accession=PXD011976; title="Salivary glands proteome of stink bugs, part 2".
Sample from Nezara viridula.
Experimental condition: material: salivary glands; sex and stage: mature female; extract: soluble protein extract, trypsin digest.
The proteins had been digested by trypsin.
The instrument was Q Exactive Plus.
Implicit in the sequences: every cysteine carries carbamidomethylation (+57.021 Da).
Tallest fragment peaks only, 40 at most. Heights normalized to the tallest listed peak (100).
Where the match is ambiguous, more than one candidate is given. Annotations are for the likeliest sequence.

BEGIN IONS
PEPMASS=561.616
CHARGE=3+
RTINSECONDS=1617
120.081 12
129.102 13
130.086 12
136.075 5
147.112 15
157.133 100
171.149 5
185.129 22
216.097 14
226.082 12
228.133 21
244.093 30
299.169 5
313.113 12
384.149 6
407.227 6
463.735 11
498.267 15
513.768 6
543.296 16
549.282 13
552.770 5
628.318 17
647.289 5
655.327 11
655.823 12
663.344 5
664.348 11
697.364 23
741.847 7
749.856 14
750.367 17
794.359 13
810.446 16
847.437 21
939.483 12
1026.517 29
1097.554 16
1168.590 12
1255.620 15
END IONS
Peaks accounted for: 129.102 -> y1-H2O; 130.086 -> y1-NH3; 147.112 -> y1; 157.133 -> a2; 185.129 -> b2; 216.097 -> int(NE-CO); 226.082 -> int(NE-H2O); 228.133 -> int(IN); 244.093 -> int(NE); 299.169 -> b3; 498.267 -> y4; 513.768 -> y9++; 549.282 -> y10++; 628.318 -> y12++; 697.364 -> y6; 749.856 -> y14++; 810.446 -> y7; 939.483 -> y8; 1026.517 -> y9; 1097.554 -> y10; 1168.590 -> y11; 1255.620 -> y12
Sequence: AINESAASEIAQHVDK
Match probability: 99%
Elemental formula: C70H115N21O27 | Theoretical neutral mass: 1681.8271 Da | Explained intensity: 70% | Bond coverage: 11 of 15 | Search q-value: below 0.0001 | Protein match: Protein lava lamp-like (NEZAVI_LOCUS9771, A0A9P0HDU5) | Protein's organism: Nezara viridula | Precursor neutral mass: 1681.826 Da | Stretches of unproven order: A1-I2, A11-Q12, H13-D15